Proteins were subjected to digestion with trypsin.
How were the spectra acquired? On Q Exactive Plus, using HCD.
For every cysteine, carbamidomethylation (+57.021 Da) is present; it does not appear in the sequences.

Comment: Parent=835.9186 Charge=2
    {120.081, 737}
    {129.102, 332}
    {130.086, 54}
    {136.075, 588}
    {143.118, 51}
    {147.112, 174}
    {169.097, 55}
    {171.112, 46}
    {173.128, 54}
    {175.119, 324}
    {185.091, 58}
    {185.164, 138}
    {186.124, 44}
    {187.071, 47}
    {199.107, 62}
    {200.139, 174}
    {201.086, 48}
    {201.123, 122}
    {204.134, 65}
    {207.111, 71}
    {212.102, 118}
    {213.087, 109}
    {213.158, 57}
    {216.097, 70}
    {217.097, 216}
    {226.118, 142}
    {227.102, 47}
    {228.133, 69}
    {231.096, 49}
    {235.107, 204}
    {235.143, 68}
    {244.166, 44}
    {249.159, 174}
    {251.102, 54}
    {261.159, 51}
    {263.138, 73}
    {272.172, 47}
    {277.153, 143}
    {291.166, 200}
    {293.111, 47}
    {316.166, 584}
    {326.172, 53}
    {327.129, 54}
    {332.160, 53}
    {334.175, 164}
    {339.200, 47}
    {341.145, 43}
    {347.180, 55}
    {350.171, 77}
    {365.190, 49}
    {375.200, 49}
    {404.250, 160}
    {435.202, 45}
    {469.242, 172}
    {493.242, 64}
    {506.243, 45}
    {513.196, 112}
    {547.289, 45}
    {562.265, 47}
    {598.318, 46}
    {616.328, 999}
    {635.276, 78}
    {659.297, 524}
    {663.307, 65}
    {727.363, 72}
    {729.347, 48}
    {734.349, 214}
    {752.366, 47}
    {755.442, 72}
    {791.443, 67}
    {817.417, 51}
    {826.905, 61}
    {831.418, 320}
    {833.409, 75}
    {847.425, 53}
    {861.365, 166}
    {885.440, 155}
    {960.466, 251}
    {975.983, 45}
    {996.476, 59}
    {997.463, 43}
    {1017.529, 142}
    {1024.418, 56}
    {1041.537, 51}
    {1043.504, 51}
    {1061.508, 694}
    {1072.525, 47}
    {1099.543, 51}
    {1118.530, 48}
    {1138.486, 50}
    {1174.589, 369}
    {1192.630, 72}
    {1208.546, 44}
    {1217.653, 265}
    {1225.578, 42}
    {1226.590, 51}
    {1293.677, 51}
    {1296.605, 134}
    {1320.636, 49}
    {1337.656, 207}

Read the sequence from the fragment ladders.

The precursor's neutral mass is 1669.823 Da, given m/z 835.9186 and charge 2+.

y fragments, read from the C-terminus, starting with one water and one proton (19.018):
y1 147.112: +128.094 = K
y2 204.134: +57.022 = G
y3 291.166: +87.032 = S
y4 404.250: +113.084 = L/I
y6 616.328: +212.078 = possibly D + P (order not shown)
y8 831.418: +215.090 = possibly N + T, or Q + S (order not shown)
y9 960.466: +129.048 = E
y10 1061.508: +101.042 = T
y11 1174.589: +113.081 = L/I
y12 1337.656: +163.067 = Y
The whole peptide (MH+) lies 333.17 above the last y ion, matching a gap, left open

b series from the N-terminal end, starting value H+ (1.007):
b2 235.107: +234.100 = possibly A + Y, or F + S, or H + P (order not shown)
b3 334.175: +99.068 = V

Sequence with mass gaps: [234.100 Da]VYLTE[215.090 Da][212.078 Da]LSGK. Mass does not tell L from I, so L stands for either.

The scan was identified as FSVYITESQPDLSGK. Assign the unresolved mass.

Gap 234.100 -> FS (234.100)
Gap 215.090 -> SQ (215.091)
Gap 212.078 -> PD (212.080)
The whole peptide comes to 1669.820 Da, against 1669.823 measured.

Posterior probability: 99%
Assignments:
ion	m/z
y1	147.112
y2	204.134
y3	291.166
y4	404.250
y6	616.328
y8	831.418
y9	960.466
y10	1061.508
y11	1174.589
y12	1337.656
b2	235.107
b3	334.175
y1-H2O	129.102
y1-NH3	130.086
y2-H2O	186.124
y6-H2O	598.318
y7-NH3	727.363
y10-H2O	1043.504
y12-NH3	1320.636
b2-H2O	217.097
b3-H2O	316.166
a2	207.111
precursor-H2O++	826.905
int(LS-CO)	173.128
int(PD-CO)	185.091
int(LS)	201.123
int(PD)	213.087
int(SQ)	216.097
int(QP)	226.118
int(TE)	231.096
int(VY-CO)	235.143
int(YI-CO)	249.159
int(VY)	263.138
int(YI)	277.153
int(PDL)	326.172
int(SVY-H2O)	332.160
int(QPD)	341.145
int(SVY)	350.171
Imm-F	120.081
Imm-Y	136.075